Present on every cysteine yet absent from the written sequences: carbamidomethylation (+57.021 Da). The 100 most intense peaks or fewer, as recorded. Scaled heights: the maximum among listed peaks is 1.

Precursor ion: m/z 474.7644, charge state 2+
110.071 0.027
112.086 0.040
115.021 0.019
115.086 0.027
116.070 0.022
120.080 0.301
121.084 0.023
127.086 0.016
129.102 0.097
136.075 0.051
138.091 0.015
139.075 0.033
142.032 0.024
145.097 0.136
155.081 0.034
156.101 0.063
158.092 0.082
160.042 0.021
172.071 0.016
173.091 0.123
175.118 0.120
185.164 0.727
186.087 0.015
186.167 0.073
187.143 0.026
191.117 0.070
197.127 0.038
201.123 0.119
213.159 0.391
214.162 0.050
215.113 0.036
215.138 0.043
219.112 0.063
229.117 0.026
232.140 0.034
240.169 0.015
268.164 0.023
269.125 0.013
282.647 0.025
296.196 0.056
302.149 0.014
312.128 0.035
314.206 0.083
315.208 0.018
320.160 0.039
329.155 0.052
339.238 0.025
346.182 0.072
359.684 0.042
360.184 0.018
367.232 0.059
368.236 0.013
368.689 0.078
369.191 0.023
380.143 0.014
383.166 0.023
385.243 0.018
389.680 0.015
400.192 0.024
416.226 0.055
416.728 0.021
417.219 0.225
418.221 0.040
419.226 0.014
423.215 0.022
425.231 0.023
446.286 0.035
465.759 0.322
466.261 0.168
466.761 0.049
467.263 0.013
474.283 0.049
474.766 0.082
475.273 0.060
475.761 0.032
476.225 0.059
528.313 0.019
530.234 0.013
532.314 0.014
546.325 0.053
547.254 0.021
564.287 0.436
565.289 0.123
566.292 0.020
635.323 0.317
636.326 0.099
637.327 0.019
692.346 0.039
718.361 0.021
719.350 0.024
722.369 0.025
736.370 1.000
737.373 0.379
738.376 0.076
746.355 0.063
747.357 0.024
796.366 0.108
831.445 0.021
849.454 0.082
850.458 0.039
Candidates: {"VLTAFANGR": "99%"}
Modifications: none
Monoisotopic mass: 947.5189 Da
Error: -4.9 ppm
Share of listed intensity explained: 83%
Bonds covered: 8 of 8
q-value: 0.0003
Precursor neutral mass: 947.514 Da
Cleavage: one end was not made by the enzyme
Order taken from the database: none
Peak labels: 736.370 y7, 185.164 a2, 564.287 y5, 213.159 b2, 737.373 y7 M+1, 465.759 precursor-H2O^2, 635.323 y6, 120.080 F immonium, 417.219 y4, 466.261 precursor-H2O^2 M+1, 145.097 internal-TA-CO, 173.091 internal-TA, 565.289 y5 M+1, 175.118 y1, 636.326 y6 M+1, 314.206 b3, 849.454 y8, 474.766 precursor^2, 158.092 y1-NH3, 368.689 y7^2, 738.376 y7 M+2, 186.167 a2 M+1, 346.182 y3, 191.117 internal-AF-CO, 219.112 internal-AF, 367.232 b4-H2O, 296.196 b3-H2O, 416.226 y8-H2O^2, 329.155 y3-NH3, 214.162 b2 M+1, 466.761 precursor-H2O^2 M+2, 215.138 internal-LT, 359.684 y7-H2O^2, 112.086 R-NH3 immonium, 418.221 y4 M+1, 320.160 internal-TAF, 850.458 y8 M+1, 197.127 internal-LT-H2O, 215.113 y2-NH3, 232.140 y2, 155.081 internal-TA-H2O, 187.143 internal-LT-CO, 282.647 y5^2, 400.192 y4-NH3, 719.350 y7-NH3, 121.084 F immonium M+1, 369.191 y7^2 M+1, 425.231 y8^2, 416.728 y8-H2O^2 M+1, 831.445 y8-H2O, 718.361 y7-H2O, 566.292 y5 M+2, 637.327 y6 M+2, 315.208 b3 M+1, 360.184 y7-H2O^2 M+1, 385.243 b4, 172.071 internal-NG, 186.087 internal-AN, 302.149 internal-TAF-H2O, 532.314 b5, 419.226 y4 M+2, 467.263 precursor-H2O^2 M+3, 368.236 b4-H2O M+1

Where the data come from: Species sampled: Homo sapiens. Conditions of this sample: strain: Expi293F; material: purified recombinant PBAF complex bound to acetylated nucleosome; treatment: DSS cross-linking with ADP-BeF3. Proteolytic enzyme: trypsin. Instrument: Q Exactive, HCD.